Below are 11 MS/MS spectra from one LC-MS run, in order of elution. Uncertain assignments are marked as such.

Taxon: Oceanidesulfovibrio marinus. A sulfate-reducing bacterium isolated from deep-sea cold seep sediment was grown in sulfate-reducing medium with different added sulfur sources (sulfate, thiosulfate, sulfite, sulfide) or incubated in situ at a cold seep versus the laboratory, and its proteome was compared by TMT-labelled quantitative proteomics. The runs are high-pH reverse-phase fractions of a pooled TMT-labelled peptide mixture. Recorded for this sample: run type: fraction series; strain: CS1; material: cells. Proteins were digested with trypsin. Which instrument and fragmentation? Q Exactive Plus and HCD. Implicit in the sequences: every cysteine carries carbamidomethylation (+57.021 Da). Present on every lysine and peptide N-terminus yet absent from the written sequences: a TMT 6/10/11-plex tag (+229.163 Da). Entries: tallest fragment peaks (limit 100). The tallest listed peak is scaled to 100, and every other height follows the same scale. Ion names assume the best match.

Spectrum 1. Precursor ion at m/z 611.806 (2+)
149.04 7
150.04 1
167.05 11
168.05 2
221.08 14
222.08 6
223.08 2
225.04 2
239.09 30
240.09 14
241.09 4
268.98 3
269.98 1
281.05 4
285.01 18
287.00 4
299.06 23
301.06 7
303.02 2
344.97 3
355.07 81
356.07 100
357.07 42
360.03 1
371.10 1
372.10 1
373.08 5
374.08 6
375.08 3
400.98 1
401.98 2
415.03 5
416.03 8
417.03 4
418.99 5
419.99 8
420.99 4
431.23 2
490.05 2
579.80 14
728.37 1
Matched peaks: 431.23 is y3 +QQR; 728.37 is b5-CH4SO; 579.80 is parent-CH4SO^2+
Possible peptides:
1. NM(ox)SVDQQR, probability 0.60
2. another sequence or form, probability 0.40

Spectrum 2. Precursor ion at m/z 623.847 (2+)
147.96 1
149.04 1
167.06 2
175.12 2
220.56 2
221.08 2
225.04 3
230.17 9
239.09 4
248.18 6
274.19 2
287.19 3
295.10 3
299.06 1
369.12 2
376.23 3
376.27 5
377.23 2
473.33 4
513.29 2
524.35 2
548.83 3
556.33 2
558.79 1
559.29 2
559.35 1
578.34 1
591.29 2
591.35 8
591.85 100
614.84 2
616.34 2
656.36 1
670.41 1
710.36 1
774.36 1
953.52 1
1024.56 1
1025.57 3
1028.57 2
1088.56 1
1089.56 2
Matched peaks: 376.27 is y1 +K; 473.33 is y2 +P; 287.19 is b1 +G; 513.29 is b3 +PE; 774.36 is b5 +M(ox)N; 670.41 is y4-CH4SO; 710.36 is b5-CH4SO; 591.85 is parent-CH4SO^2+; 614.84 is parent-H2O^2+; 230.17 is cleaved tag
Possible peptides:
1. GPEM(ox)NPK, probability 0.90
Formula: C48[13C]8H93N11[15N]2O16S | Calculated mass: 1245.6793 Da | Intensity explained: 65% | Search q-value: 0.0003

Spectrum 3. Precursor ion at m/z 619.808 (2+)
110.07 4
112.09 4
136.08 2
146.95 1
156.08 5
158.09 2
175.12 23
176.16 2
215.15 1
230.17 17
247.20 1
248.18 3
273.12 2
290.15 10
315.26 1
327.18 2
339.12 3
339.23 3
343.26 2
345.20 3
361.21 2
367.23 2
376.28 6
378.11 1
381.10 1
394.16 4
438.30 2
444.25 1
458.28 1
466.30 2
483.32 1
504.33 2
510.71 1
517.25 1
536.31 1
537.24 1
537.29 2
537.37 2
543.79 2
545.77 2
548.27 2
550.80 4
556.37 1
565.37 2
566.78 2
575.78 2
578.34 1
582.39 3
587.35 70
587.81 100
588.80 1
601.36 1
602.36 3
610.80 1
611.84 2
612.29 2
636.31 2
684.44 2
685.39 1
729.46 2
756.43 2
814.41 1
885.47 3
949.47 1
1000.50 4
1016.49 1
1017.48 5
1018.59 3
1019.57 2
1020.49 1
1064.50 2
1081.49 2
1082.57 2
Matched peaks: 175.12 is y1 +R; 290.15 is y2 +D; 361.21 is b1 +M; 949.47 is b6; 1064.50 is b7 +D; 158.09 is y1-NH3; 273.12 is y2-NH3; 814.41 is y7-CH4SO; 444.25 is b2-CH4SO; 685.39 is b4-CH4SO; 756.43 is b5-CH4SO; 885.47 is b6-CH4SO; 1000.50 is b7-CH4SO; 587.81 is parent-CH4SO^2+; 610.80 is parent-H2O^2+; 112.09 is R-NH3 immonium; 230.17 is cleaved tag
Possible peptides:
1. MM(ox)LQAEDR, probability 0.85
2. another sequence or form, probability 0.15
Formula: C47[13C]4H88N13[15N]O17S2 | Calculated mass: 1237.5998 Da | Intensity explained: 49% | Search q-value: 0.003

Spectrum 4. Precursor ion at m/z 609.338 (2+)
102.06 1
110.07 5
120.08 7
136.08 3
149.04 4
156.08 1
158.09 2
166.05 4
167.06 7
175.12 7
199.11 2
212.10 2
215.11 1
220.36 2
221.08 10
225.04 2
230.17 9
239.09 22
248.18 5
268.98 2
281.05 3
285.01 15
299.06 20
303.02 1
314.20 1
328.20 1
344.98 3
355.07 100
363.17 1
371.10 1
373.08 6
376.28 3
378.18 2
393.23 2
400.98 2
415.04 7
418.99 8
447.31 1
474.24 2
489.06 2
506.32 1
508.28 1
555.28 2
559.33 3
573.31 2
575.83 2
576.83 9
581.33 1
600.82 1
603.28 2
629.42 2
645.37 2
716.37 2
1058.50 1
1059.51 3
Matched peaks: 175.12 is y1 +R; 645.37 is y6; 573.31 is b3 +VED; 158.09 is y1-NH3; 600.82 is parent-NH3^2+; 102.06 is E immonium; 230.17 is cleaved tag
Possible peptides:
1. VEDALNATR, probability 0.90
Formula: C48[13C]4H89N14[15N]O18 | Calculated mass: 1216.6615 Da | Intensity explained: 8% | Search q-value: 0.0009

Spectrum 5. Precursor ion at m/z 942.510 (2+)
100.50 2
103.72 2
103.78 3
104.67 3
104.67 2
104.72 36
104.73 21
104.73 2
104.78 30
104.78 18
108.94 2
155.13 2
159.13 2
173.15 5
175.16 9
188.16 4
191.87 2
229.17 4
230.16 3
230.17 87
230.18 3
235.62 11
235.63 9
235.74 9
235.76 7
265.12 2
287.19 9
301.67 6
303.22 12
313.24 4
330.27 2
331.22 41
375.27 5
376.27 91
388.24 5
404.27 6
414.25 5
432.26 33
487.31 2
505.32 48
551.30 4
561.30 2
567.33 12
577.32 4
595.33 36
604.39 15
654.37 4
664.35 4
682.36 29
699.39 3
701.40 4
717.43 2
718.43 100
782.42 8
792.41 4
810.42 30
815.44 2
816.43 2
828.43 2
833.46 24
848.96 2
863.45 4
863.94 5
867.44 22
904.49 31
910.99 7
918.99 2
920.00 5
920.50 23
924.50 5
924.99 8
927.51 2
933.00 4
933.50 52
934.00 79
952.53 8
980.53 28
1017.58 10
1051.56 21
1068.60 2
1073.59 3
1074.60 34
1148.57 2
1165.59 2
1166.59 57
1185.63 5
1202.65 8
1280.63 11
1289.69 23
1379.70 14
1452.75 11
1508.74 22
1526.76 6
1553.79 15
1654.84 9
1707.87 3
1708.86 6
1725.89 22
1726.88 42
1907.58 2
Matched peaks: 376.27 is y1 +K; 505.32 is y2 +E; 604.39 is y3 +V; 718.43 is y4 +N; 833.46 is y5 +D; 904.49 is y6 +A; 1017.58 is y7 +L; 1074.60 is y8 +G; 1202.65 is y9 +Q; 1289.69 is y10 +S; 1452.75 is y11 +Y; 1553.79 is y12 +T; 331.22 is b1 +T; 432.26 is b2 +T; 595.33 is b3 +Y; 682.36 is b4 +S; 810.42 is b5 +Q; 867.44 is b6 +G; 980.53 is b7 +L; 1051.56 is b8 +A; 1166.59 is b9 +D; 1280.63 is b10 +N; 1379.70 is b11 +V; 1508.74 is b12 +E; 487.31 is y2-H2O; 701.40 is y4-NH3; 815.44 is y5-H2O; 816.43 is y5-NH3; 1185.63 is y9-NH3; 414.25 is b2-H2O; 577.32 is b3-H2O; 664.35 is b4-H2O; 792.41 is b5-H2O; 1148.57 is b9-H2O; 303.22 is a1; 404.27 is a2; 567.33 is a3; 654.37 is a4; 782.42 is a5; 952.53 is a7; 933.50 is parent-H2O^2+; 934.00 is parent-NH3^2+; 265.12 is internal TY; 230.17 is cleaved tag
Possible peptides:
1. TTYSQGLADNVEK, probability 0.99
Formula: C76[13C]8H136N18[15N]2O28 | Calculated mass: 1883.0042 Da | Intensity explained: 73% | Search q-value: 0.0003

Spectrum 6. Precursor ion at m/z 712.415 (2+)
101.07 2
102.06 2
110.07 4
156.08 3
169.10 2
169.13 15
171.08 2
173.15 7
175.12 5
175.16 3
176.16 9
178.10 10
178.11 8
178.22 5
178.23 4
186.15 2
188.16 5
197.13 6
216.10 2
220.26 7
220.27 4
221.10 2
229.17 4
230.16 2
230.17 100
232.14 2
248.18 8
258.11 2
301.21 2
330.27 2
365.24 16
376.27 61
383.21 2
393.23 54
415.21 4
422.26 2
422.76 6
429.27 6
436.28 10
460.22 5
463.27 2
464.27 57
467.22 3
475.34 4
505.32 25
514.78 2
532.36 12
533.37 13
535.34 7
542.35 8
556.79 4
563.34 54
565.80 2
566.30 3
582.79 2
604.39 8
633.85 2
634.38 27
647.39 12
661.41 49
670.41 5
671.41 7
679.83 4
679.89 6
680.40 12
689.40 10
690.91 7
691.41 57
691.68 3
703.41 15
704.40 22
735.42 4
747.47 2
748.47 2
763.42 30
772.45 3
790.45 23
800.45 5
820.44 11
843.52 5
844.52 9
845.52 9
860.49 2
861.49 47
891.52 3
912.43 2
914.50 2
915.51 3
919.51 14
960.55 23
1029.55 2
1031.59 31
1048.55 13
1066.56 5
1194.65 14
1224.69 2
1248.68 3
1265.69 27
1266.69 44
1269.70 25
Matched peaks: 376.27 is y1 +K; 505.32 is y2 +E; 604.39 is y3 +V; 661.41 is y4 +G; 790.45 is y5 +E; 861.49 is y6 +A; 960.55 is y7 +V; 1031.59 is y8 +A; 393.23 is b1 +Y; 464.27 is b2 +A; 563.34 is b3 +V; 634.38 is b4 +A; 763.42 is b5 +E; 820.44 is b6 +G; 919.51 is b7 +V; 1048.55 is b8 +E; 772.45 is y5-H2O; 365.24 is a1; 436.28 is a2; 535.34 is a3; 735.42 is a5; 891.52 is a7; 703.41 is parent-H2O^2+; 258.11 is internal AEG; 102.06 is E immonium; 230.17 is cleaved tag
Possible peptides:
1. YAVAEGVEK, probability 0.99
Formula: C59[13C]8H108N12[15N]2O19 | Calculated mass: 1422.8124 Da | Intensity explained: 57% | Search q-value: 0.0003

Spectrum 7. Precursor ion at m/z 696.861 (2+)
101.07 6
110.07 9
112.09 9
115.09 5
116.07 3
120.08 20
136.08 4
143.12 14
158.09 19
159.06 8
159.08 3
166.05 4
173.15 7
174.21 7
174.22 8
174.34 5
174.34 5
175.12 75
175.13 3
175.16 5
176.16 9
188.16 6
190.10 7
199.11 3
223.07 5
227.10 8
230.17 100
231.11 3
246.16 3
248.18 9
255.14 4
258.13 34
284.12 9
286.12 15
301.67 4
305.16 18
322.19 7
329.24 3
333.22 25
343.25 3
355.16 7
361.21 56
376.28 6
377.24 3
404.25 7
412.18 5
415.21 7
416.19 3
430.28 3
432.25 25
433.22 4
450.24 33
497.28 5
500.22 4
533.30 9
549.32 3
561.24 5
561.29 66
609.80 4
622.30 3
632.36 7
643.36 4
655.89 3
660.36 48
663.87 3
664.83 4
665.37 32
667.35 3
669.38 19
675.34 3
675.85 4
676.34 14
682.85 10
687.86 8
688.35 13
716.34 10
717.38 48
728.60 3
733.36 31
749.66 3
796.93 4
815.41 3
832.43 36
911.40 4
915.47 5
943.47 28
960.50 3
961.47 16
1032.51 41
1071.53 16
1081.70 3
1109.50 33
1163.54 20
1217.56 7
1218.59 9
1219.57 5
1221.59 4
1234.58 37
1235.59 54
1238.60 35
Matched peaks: 175.12 is y1 +R; 322.19 is y2 +F; 450.24 is y3 +Q; 676.34 is y5 +PE; 733.36 is y6 +G; 832.43 is y7 +V; 961.47 is y8 +E; 1032.51 is y9 +A; 361.21 is b1 +M; 432.25 is b2 +A; 561.29 is b3 +E; 660.36 is b4 +V; 717.38 is b5 +G; 943.47 is b7 +PE; 1071.53 is b8 +Q; 158.09 is y1-NH3; 305.16 is y2-NH3; 433.22 is y3-NH3; 716.34 is y6-NH3; 815.41 is y7-NH3; 333.22 is a1; 404.25 is a2; 533.30 is a3; 632.36 is a4; 687.86 is parent-H2O^2+; 688.35 is parent-NH3^2+; 199.11 is internal PE-CO; 227.10 is internal PE; 284.12 is internal GPE; 355.16 is internal PEQ; 412.18 is internal GPEQ; 101.07 is Q immonium; 112.09 is R-NH3 immonium; 120.08 is F immonium; 230.17 is cleaved tag
Possible peptides:
1. MAEVGPEQFR, probability 0.99
Formula: C58[13C]4H98N15[15N]O18S | Calculated mass: 1391.7070 Da | Intensity explained: 60% | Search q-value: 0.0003

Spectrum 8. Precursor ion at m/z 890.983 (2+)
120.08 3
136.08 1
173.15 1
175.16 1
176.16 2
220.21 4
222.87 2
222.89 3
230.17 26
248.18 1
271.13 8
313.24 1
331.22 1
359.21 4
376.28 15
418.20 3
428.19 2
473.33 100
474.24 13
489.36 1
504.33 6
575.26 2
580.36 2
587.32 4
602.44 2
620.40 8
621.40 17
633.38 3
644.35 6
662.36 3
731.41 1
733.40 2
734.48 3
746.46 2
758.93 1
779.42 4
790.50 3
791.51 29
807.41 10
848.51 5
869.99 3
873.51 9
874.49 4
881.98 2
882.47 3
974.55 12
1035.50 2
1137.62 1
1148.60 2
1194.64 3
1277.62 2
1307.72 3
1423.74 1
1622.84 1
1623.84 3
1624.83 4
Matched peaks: 376.28 is y1 +K; 504.33 is y2 +Q; 633.38 is y3 +E; 746.46 is y4 +L; 974.55 is y6 +PM; 1137.62 is y7 +Y; 1194.64 is y8 +G; 1307.72 is y9 +L; 359.21 is b1 +E; 474.24 is b2 +D; 587.32 is b3 +L; 644.35 is b4 +G; 807.41 is b5 +Y; 1035.50 is b7 +PM; 1148.60 is b8 +L; 1277.62 is b9 +E; 331.22 is a1; 779.42 is a5; 881.98 is parent-H2O^2+; 882.47 is parent-NH3^2+; 136.08 is Y immonium; 230.17 is cleaved tag
Possible peptides:
1. EDLGYPMLEQK, probability 0.99
Formula: C74[13C]8H131N15[15N]2O24S | Calculated mass: 1779.9483 Da | Intensity explained: 35% | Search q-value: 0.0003

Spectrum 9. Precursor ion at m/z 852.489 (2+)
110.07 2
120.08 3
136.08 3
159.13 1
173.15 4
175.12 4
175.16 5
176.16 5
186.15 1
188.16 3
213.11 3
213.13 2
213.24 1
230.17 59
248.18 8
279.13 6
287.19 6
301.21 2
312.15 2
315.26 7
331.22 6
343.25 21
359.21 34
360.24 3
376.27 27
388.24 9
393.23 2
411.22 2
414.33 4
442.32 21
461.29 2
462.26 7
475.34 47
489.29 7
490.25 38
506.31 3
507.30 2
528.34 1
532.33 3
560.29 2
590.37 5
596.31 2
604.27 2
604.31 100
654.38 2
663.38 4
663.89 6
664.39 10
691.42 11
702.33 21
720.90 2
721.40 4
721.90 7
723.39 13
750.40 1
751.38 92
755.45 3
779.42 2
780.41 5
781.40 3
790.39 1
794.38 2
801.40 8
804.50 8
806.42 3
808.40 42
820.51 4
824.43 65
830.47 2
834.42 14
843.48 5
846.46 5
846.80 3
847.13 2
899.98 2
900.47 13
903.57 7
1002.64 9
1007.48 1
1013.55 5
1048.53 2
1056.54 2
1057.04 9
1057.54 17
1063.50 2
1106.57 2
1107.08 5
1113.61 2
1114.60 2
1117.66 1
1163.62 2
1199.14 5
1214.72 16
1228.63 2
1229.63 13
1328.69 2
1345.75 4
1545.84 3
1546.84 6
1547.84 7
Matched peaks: 376.27 is y1 +K; 475.34 is y2 +V; 590.37 is y3 +D; 691.42 is y4 +T; 804.50 is y5 +I; 903.57 is y6 +V; 1002.64 is y7 +V; 1117.66 is y8 +D; 1214.72 is y9 +P; 1345.75 is y10 +M; 359.21 is b1 +E; 490.25 is b2 +M; 702.33 is b4 +PD; 801.40 is b5 +V; 900.47 is b6 +V; 1013.55 is b7 +I; 1114.60 is b8 +T; 1229.63 is b9 +D; 1328.69 is b10 +V; 331.22 is a1; 462.26 is a2; 843.48 is parent-H2O^2+; 312.15 is internal PDV; 411.22 is internal PDVV; 230.17 is cleaved tag
Possible peptides:
1. EMPDVVITDVK, probability 0.99
Formula: C70[13C]8H132N14[15N]2O23S | Calculated mass: 1702.9581 Da | Intensity explained: 37% | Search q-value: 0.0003

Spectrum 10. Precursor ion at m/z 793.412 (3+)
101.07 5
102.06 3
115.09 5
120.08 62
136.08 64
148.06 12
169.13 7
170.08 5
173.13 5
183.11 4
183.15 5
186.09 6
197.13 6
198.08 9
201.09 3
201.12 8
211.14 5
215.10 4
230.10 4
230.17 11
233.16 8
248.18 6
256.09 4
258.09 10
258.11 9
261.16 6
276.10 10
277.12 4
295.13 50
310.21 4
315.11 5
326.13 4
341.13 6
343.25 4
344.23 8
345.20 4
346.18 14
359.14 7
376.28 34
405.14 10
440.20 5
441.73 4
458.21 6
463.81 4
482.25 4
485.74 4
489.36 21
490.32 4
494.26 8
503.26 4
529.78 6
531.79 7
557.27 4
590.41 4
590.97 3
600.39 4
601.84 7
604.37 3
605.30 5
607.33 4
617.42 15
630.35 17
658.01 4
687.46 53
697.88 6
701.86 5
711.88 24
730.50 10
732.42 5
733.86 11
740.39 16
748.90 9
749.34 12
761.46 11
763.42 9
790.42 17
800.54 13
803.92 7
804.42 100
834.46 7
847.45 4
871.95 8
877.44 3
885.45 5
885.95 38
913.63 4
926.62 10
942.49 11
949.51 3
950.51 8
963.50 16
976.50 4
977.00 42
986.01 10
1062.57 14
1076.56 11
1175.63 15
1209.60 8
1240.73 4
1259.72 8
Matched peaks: 148.06 is y1 +E; 295.13 is y2 +F; 345.20 is b1 +D; 601.84 is b6^2+; 630.35 is b7^2+ +G; 711.88 is b8^2+ +Y; 740.39 is b9^2+ +G; 804.42 is b10^2+ +Q; 885.95 is b11^2+ +Y; 942.49 is b12^2+ +L; 986.01 is b13^2+ +S; 277.12 is y2-H2O; 877.44 is b11-NH3^2+; 977.00 is b13-H2O^2+; 173.13 is internal LS-CO; 183.11 is internal LS-H2O; 186.09 is internal GQ; 201.12 is internal LS; 233.16 is internal LF-CO; 261.16 is internal LF; 600.39 is internal KLE; 101.07 is Q immonium; 102.06 is E immonium; 120.08 is F immonium; 136.08 is Y immonium; 230.17 is cleaved tag
Possible peptides:
1. DKLEEEGYGQYLSLFE, probability 0.99
Formula: C103[13C]8H166N20[15N]2O35 | Calculated mass: 2377.2095 Da | Intensity explained: 46% | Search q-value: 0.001
Probable co-eluting peptide: IFNQDGTAVPCTVVEAGPCPVIQIK (4+, m/z 793.68): 376.28 is y1; 489.36 is y2; 490.32 is b2; 604.37 is b3; 617.42 is y3; 730.50 is y4; 732.42 is b4; 847.45 is b5; 926.62 is y6; 1076.56 is b8; 1175.63 is b9; 1240.73 is y9

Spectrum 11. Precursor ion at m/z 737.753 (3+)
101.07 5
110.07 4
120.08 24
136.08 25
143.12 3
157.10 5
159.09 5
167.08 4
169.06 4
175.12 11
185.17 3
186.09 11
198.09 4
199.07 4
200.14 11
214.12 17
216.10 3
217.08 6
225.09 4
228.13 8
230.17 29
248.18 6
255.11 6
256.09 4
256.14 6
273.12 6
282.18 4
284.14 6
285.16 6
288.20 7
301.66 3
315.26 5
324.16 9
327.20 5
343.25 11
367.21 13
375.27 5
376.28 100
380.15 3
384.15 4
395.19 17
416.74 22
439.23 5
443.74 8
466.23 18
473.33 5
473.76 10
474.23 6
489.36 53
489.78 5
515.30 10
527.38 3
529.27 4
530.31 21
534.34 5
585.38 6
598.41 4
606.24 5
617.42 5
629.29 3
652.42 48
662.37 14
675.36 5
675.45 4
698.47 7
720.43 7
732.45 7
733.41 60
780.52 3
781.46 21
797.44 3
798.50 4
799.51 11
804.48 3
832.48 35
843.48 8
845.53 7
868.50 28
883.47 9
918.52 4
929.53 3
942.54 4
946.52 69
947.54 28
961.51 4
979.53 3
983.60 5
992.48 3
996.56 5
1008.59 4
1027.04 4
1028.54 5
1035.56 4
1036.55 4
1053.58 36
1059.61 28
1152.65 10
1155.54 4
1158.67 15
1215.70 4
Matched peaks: 376.28 is y1 +K; 489.36 is y2 +L; 652.42 is y3 +Y; 781.46 is y4 +E; 868.50 is y5 +S; 996.56 is y6 +Q; 1053.58 is y7 +G; 1152.65 is y8 +V; 343.25 is b1 +I; 515.30 is b3 +GD; 662.37 is b4 +F; 733.41 is b5 +A; 832.48 is b6 +V; 946.52 is b7 +N; 1059.61 is b8 +I; 1158.67 is b9 +V; 1215.70 is b10 +G; 979.53 is y6-NH3; 489.78 is y6-H2O^2+; 1035.56 is y7-H2O; 1036.55 is y7-NH3; 315.26 is a1; 804.48 is a6; 918.52 is a7; 157.10 is internal VG; 186.09 is internal GQ; 198.09 is internal QS-H2O; 199.07 is internal SE-H2O; 200.14 is internal NI-CO; 214.12 is internal VN; 216.10 is internal QS; 217.08 is internal SE; 228.13 is internal NI; 255.11 is internal GQS-H2O; 273.12 is internal GQS; 285.16 is internal AVN; 327.20 is internal VNI; 380.15 is internal SEY; 101.07 is Q immonium; 120.08 is F immonium; 136.08 is Y immonium; 230.17 is cleaved tag
Possible peptides:
1. IGDFAVNIVGQSEYLK, probability 0.99
Formula: C96[13C]8H165N21[15N]2O29 | Calculated mass: 2210.2353 Da | Intensity explained: 66% | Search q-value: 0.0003